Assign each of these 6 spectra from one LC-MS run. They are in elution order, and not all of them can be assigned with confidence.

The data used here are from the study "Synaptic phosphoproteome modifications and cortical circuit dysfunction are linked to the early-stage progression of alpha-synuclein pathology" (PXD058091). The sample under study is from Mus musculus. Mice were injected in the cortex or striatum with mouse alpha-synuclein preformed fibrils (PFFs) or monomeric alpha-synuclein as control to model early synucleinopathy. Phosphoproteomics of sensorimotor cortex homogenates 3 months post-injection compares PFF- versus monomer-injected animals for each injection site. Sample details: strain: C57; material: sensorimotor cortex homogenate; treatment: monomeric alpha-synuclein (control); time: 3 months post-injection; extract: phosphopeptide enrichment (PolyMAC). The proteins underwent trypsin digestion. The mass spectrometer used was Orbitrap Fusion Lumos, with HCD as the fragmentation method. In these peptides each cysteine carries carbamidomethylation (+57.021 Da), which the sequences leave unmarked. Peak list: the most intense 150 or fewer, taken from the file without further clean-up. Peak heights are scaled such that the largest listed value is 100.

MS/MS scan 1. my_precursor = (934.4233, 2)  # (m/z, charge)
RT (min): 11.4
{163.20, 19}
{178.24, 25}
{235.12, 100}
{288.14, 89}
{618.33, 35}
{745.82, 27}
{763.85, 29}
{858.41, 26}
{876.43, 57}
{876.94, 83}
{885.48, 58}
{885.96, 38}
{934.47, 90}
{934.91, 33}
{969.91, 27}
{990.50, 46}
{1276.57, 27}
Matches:
- HPASAQSTPSSTPHAS(+79.97)PK, probability 80%
- HPASAQSTPSST(+79.97)PHASPK, probability 5%
- other, probability 15%
Fragment assignments (first sequence):
235.12,b2
288.14,b3-H2O
618.33,y6-H3PO4
763.85,b16-H3PO4++
990.50,y10-H3PO4
1276.57,y12

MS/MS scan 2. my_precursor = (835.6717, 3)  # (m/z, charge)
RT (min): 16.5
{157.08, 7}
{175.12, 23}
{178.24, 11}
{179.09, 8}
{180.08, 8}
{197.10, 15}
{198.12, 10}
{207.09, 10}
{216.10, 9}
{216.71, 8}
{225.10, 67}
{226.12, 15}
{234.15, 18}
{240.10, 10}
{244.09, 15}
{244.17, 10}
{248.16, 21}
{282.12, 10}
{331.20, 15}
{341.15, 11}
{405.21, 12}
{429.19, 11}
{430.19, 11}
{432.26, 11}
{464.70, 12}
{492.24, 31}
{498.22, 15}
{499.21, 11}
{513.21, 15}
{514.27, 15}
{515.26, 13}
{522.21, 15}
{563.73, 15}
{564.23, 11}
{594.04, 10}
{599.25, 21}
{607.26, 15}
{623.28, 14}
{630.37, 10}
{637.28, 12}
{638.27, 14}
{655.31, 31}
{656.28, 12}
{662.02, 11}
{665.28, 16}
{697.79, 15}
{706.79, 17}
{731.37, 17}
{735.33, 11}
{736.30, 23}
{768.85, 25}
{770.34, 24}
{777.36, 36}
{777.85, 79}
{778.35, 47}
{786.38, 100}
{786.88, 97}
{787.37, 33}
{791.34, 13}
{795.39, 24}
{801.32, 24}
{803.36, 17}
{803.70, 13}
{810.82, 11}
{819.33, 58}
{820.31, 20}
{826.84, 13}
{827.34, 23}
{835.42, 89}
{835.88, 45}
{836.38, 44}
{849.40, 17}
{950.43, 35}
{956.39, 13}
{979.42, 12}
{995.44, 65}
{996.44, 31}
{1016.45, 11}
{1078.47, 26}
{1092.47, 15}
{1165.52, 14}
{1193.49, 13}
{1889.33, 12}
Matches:
- HSGFSTSDHS(+79.97)TANTPQDYSGNSK, probability 55%
- HSGFSTSDHST(+79.97)ANTPQDYSGNSK, probability 20%
- HSGFSTSDHSTANT(+79.97)PQDYSGNSK, probability 20%
Fragment assignments (first sequence):
197.10,a2
207.09,b2-H2O
225.10,b2
234.15,y2
282.12,b3
341.15,int. PQD
405.21,y4
429.19,b4
492.24,y5
498.22,y9++
513.21,b10-H3PO4++
563.73,b11-H3PO4++
564.23,b11-H3PO4++ isotope
599.25,b12-H3PO4++
638.27,y6-NH3
655.31,y6
706.79,b14-H3PO4++
770.34,y7
801.32,b8-H2O
819.33,b8
956.39,b9
995.44,y9
996.44,y9 isotope
1078.47,y10-H2O
1193.49,y11-NH3

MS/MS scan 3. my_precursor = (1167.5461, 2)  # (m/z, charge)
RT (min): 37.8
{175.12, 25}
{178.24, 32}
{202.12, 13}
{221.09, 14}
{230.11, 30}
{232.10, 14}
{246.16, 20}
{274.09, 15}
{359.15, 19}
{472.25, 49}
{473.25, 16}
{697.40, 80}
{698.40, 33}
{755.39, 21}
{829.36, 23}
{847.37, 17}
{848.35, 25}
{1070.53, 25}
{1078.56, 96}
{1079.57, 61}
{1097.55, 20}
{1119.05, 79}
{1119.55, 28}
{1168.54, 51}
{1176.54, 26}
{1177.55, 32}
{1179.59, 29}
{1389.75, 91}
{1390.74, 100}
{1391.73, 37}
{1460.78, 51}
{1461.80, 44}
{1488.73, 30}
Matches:
- TQESCGIAPLTPSQS(+79.97)PKPEAR, probability 85%
- TQESCGIAPLTPS(+79.97)QSPKPEAR, probability 10%
Mods: phosphorylation on S15
Fragment assignments (first sequence):
175.12,y1
202.12,a2
230.11,b2
246.16,y2
359.15,b3
472.25,y4
473.25,y4 isotope
697.40,y6
698.40,y6 isotope
829.36,b8-H2O
847.37,b8
1078.56,y10-H3PO4
1079.57,y10-H3PO4 isotope
1176.54,y10
1177.55,y10 isotope
1389.75,y13-H3PO4
1390.74,y13-H3PO4 isotope
1460.78,y14-H3PO4
1461.80,y14-H3PO4 isotope

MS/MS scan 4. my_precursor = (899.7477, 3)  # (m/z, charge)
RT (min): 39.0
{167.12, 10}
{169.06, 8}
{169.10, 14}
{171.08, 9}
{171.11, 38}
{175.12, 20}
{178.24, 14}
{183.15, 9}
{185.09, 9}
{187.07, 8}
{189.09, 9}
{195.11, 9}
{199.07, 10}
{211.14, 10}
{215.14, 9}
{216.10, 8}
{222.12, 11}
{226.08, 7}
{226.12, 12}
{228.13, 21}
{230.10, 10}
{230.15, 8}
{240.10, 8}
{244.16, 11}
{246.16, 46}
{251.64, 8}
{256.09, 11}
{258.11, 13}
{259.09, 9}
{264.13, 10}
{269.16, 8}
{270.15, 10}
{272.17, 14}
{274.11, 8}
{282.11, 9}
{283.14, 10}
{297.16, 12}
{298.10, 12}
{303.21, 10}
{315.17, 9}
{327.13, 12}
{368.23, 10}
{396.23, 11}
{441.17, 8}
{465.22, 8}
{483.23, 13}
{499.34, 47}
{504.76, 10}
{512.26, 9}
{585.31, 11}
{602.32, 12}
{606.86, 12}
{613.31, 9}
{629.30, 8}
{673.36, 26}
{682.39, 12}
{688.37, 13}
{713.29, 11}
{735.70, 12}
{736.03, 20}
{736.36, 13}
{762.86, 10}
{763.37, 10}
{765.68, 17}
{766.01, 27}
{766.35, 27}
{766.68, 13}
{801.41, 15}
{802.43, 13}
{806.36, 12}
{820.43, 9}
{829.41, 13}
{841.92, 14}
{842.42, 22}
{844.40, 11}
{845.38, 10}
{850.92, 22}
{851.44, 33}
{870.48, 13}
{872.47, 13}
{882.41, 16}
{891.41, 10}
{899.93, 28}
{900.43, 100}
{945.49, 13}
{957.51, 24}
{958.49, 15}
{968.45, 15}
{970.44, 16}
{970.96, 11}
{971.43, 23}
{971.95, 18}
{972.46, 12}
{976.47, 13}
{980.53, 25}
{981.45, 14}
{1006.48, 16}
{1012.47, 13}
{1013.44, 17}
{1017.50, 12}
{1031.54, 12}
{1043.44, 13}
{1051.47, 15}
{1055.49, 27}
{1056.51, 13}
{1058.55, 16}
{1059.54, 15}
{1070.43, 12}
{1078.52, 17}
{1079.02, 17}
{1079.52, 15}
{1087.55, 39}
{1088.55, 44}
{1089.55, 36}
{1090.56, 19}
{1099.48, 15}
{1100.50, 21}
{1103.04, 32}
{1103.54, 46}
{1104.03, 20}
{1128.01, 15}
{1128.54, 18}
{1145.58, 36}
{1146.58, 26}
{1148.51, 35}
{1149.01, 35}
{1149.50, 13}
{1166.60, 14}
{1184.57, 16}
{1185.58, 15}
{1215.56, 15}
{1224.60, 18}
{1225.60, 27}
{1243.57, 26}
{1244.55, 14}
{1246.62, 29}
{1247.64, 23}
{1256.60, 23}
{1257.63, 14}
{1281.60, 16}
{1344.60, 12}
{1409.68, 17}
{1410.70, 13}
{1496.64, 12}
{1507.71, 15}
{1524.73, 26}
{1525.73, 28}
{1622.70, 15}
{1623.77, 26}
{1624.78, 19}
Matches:
- VAGSEGSSSTLVDYTSTSSTGGS(+79.97)PVRK, probability 95%
Mods: phosphorylation on S23
Fragment assignments:
171.11,b2
216.10,int. AGS
228.13,b3
297.16,b4-H2O
303.21,y2
315.17,b4
483.23,b6-H2O
499.34,y4
682.39,y7-H3PO4
762.86,y15-H3PO4++
763.37,y15-H3PO4++ isotope
870.48,y9-H3PO4
957.51,y10-H3PO4
968.45,y9
1006.48,y20-H3PO4++
1055.49,y10
1058.55,y11-H3PO4
1078.52,y22-H3PO4++
1079.02,y22-H3PO4++ isotope
1079.52,y22-H3PO4++ 2nd isotope
1145.58,y12-H3PO4
1146.58,y12-H3PO4 isotope
1243.57,y12
1344.60,y13
1409.68,y14-H3PO4
1410.70,y14-H3PO4 isotope
1524.73,y15-H3PO4
1525.73,y15-H3PO4 isotope
1622.70,y15

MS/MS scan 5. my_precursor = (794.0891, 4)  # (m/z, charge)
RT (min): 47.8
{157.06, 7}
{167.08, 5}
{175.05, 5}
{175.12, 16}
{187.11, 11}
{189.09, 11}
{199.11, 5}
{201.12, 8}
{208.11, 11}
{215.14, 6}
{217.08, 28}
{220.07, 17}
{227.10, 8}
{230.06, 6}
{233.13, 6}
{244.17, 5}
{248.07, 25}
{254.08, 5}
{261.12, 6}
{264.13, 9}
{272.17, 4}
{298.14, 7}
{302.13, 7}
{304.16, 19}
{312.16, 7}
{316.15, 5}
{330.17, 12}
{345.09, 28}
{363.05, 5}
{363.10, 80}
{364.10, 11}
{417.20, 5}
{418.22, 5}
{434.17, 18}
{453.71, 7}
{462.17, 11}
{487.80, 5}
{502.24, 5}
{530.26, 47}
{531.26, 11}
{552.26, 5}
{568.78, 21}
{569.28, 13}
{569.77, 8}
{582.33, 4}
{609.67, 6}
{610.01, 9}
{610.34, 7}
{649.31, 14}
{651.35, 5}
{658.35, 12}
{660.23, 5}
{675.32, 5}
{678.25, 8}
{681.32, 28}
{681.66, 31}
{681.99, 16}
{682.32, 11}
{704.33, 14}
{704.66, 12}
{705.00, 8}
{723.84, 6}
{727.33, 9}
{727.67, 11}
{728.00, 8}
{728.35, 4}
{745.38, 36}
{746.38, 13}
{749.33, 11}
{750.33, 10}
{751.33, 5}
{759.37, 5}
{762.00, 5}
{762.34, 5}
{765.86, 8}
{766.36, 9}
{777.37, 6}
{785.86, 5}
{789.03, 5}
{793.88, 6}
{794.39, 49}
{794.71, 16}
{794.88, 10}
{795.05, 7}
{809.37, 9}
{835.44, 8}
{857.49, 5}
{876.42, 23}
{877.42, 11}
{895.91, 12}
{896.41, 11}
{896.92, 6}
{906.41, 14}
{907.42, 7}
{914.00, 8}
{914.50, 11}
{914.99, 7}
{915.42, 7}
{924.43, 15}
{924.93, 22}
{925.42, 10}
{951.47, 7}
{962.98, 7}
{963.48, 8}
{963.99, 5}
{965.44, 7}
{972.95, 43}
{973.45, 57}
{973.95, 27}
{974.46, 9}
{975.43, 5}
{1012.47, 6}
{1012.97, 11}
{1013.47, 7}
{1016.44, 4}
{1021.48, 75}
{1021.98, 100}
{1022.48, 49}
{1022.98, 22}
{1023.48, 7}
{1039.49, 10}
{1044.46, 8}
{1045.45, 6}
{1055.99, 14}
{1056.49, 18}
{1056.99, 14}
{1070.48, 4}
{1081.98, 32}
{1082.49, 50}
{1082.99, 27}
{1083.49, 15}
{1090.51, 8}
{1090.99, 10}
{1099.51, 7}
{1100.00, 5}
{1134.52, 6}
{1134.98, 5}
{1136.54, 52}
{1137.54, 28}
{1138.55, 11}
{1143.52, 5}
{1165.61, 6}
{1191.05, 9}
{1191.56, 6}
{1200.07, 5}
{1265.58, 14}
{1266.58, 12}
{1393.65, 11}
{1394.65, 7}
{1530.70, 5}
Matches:
- CSDVSELSSS(+79.97)PPGPYHQEPYMSKPEER, probability 90%
Mods: phosphorylation on S10
Fragment assignments:
175.12,y1
187.11,int. VS
189.09,int. SE-CO
199.11,int. EP-CO
201.12,int. LS
217.08,int. SE
220.07,a2
227.10,int. EP
230.06,b2-H2O
233.13,int. PY-CO
248.07,b2
261.12,int. PY
298.14,int. VSE-H2O
302.13,int. SDV
304.16,y2
312.16,int. SEL-H2O
316.15,int. VSE
330.17,int. SEL
345.09,b3-H2O
363.10,b3
364.10,b3 isotope
417.20,int. SELS
434.17,a4
462.17,b4
530.26,y4
531.26,y4 isotope
552.26,int. PGPYH
568.78,y9++
569.28,y9++ isotope
649.31,int. PPGPYH
658.35,y5
660.23,b6-H2O
678.25,b6
681.32,y17+++
681.66,y17+++ isotope
681.99,y17+++ 2nd isotope
682.32,y17+++ 3rd isotope
745.38,y6
746.38,y6 isotope
765.86,y12++
766.36,y12++ isotope
876.42,y7
877.42,y7 isotope
895.91,y14++
896.41,y14++ isotope
896.92,y14++ 2nd isotope
915.42,y15-H2O++
924.43,y15++
924.93,y15++ isotope
925.42,y15++ 2nd isotope
972.95,y16++
973.45,y16++ isotope
973.95,y16++ 2nd isotope
974.46,y16++ 3rd isotope
1012.47,y17-H2O++
1012.97,y17-NH3++
1013.47,y17-NH3++ isotope
1021.48,y17++
1021.98,y17++ isotope
1022.48,y17++ 2nd isotope
1022.98,y17++ 3rd isotope
1039.49,y8
1055.99,y18-H3PO4++
1056.49,y18-H3PO4++ isotope
1056.99,y18-H3PO4++ 2nd isotope
1099.51,y19-H3PO4++
1136.54,y9
1137.54,y9 isotope
1138.55,y9 2nd isotope
1265.58,y10
1266.58,y10 isotope
1393.65,y11
1394.65,y11 isotope
1530.70,y12

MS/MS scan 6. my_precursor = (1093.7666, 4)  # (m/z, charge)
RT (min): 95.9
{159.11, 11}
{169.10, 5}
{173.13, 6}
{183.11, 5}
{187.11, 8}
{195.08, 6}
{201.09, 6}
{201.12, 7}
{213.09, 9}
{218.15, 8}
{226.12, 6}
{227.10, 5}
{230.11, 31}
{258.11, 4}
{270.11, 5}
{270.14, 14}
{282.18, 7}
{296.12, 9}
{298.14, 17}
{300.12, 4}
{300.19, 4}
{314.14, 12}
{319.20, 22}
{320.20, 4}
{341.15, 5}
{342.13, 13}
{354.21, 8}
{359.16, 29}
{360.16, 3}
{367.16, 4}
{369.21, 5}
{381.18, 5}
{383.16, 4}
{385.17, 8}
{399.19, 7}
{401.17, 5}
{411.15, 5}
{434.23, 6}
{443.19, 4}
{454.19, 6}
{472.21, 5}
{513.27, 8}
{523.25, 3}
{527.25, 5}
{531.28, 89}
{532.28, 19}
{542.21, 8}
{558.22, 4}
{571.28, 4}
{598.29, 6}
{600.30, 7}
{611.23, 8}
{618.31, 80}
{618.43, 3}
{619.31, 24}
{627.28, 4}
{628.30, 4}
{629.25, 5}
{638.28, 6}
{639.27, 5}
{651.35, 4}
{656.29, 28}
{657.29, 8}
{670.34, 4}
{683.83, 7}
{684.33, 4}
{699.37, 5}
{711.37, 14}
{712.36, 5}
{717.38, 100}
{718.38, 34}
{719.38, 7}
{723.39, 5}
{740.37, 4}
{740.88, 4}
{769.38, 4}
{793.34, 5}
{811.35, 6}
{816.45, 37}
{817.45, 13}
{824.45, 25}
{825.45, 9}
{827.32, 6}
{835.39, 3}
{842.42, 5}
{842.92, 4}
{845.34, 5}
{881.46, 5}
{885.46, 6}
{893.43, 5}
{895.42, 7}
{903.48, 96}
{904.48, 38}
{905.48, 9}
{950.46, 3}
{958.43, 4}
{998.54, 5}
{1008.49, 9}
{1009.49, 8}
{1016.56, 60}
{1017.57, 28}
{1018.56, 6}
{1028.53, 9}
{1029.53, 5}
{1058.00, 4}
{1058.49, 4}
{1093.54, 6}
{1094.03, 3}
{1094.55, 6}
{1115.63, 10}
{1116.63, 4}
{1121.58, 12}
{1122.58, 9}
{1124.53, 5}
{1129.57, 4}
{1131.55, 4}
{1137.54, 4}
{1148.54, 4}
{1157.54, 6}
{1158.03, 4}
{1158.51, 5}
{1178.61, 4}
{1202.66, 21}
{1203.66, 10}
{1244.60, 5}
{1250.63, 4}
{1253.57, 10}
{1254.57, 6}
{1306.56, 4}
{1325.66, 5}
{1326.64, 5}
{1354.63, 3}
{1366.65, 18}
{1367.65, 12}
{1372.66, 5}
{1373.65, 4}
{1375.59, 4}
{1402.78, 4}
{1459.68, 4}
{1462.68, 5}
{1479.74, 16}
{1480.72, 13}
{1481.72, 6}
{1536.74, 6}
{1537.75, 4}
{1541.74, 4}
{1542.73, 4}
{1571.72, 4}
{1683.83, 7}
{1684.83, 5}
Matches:
- TQEPAEPQKDELLGFTDQSFS(+79.97)PEDAESLSVLSVVSPDTAK, probability 65%
- TQEPAEPQKDELLGFTDQS(+79.97)FSPEDAESLSVLSVVSPDTAK, probability 20%
- TQEPAEPQKDELLGFTDQSFSPEDAES(+79.97)LSVLSVVSPDTAK, probability 10%
- TQEPAEPQKDELLGFT(+79.97)DQSFSPEDAESLSVLSVVSPDTAK, probability 5%
Fragment assignments (first sequence):
159.11,int. SV-CO
169.10,int. PA
187.11,int. SV
201.09,int. AE
201.12,y2-NH3
213.09,b2-NH3
218.15,y2
226.12,int. PQ
227.10,int. EP
230.11,b2
258.11,int. QE
282.18,int. LSV-H2O
296.12,int. PDT-H2O
298.14,int. EPA
300.12,int. SPD
300.19,int. LSV
314.14,int. PDT
319.20,y3
320.20,y3 isotope
341.15,b3-H2O
342.13,b3-NH3
354.21,int. PQK
359.16,b3
360.16,b3 isotope
385.17,int. PDTA
399.19,int. VSPD
401.17,int. SPDT
434.23,y4
513.27,y5-H2O
523.25,int. PAEPQ
527.25,b5
531.28,y5
532.28,y5 isotope
542.21,int. PEDAE
598.29,int. PQKDE
600.30,y6-H2O
618.31,y6
619.31,y6 isotope
627.28,b11++
628.30,a6
638.28,b6-H2O
651.35,int. PAEPQK
656.29,b6
657.29,b6 isotope
683.83,b12++
684.33,b12++ isotope
699.37,y7-H2O
711.37,int. PQKDEL
717.38,y7
718.38,y7 isotope
719.38,y7 2nd isotope
740.37,b13++
740.88,b13++ isotope
816.45,y8
817.45,y8 isotope
842.42,b15++
842.92,b15++ isotope
903.48,y9
904.48,y9 isotope
905.48,y9 2nd isotope
950.46,b17++
1016.56,y10
1017.57,y10 isotope
1018.56,y10 2nd isotope
1058.00,b19++
1058.49,b19++ isotope
1115.63,y11
1116.63,y11 isotope
1202.66,y12
1203.66,y12 isotope
1253.57,b11
1254.57,b11 isotope
1366.65,b12
1367.65,b12 isotope
1402.78,y14
1479.74,b13
1536.74,b14
1537.75,b14 isotope
1683.83,b15
1684.83,b15 isotope